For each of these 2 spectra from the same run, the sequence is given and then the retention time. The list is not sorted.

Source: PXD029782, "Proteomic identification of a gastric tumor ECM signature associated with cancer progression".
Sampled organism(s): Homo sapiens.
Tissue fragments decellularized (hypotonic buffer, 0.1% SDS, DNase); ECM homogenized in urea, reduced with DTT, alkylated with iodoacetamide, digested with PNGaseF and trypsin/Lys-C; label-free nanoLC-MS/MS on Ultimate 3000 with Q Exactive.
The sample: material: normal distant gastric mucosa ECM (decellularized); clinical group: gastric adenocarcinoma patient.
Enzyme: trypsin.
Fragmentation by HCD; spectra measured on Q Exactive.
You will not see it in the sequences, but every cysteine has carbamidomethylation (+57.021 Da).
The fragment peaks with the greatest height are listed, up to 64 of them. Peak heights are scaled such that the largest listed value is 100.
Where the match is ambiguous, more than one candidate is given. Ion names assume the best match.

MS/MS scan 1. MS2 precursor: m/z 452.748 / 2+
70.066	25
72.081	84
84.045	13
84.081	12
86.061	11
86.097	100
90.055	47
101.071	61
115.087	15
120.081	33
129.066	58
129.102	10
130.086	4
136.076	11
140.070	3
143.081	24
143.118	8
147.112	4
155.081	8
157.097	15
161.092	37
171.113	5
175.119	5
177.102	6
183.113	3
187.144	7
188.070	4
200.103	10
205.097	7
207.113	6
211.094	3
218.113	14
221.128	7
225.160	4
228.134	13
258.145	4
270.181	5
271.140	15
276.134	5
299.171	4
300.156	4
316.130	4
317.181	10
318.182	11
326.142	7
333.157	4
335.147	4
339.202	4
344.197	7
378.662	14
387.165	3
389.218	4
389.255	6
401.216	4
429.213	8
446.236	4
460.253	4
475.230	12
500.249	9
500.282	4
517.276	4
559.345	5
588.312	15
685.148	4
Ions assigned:
y1: 90.055
y2: 161.092
y3: 218.113
y4: 317.181
b2: 143.081
b3: 271.140
b5: 475.230
b6: 588.312
y3-H2O: 200.103
y4-H2O: 299.171
a2: 115.087
internal GA: 129.066
internal VG-CO: 129.102
internal GL-CO: 143.118
internal VG: 157.097
internal GL: 171.113
internal FG-CO: 177.102
internal FG: 205.097
internal VGA: 228.134
internal GLV: 270.181
internal QF: 276.134
internal FGL: 318.182
internal QFG: 333.157
internal QFGL: 446.236
imm V: 72.081
imm Q-NH3: 84.045
imm L/I: 86.097
imm Q: 101.071
imm F: 120.081
Match: AAQFGLVGAA
Probability: 0.99
Eluted at 100.8 min

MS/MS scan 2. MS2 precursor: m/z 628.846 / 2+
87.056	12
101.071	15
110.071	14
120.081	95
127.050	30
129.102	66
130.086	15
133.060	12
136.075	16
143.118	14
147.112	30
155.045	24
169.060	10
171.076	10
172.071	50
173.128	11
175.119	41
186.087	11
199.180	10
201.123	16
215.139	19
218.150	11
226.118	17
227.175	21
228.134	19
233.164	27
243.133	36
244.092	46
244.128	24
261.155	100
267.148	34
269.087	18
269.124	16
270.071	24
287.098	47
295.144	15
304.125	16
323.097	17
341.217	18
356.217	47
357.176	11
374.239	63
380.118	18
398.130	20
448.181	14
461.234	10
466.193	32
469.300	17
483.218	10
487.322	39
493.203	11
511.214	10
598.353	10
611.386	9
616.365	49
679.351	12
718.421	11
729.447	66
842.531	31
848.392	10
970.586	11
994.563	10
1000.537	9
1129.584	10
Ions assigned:
y1: 147.112
y2: 261.155
y3: 374.239
y4: 487.322
y5: 616.365
y6: 729.447
y7: 842.531
y8: 970.586
b2: 172.071
b3: 287.098
y1-H2O: 129.102
y1-NH3: 130.086
y2-NH3: 244.128
y5-H2O: 598.353
b2-NH3: 155.045
b3-H2O: 269.087
b3-NH3: 270.071
b4-NH3: 398.130
b5-NH3: 511.214
internal LL-CO: 199.180
internal LE-CO: 215.139
internal LL: 227.175
internal LN: 228.134
internal LE: 243.133
internal DQ: 244.092
internal ILN: 341.217
internal LLE: 356.217
internal DQL: 357.176
internal LLEI: 469.300
imm N: 87.056
imm Q: 101.071
Match: GNDQLLEILNK
Probability: 0.99
Eluted at 150.0 min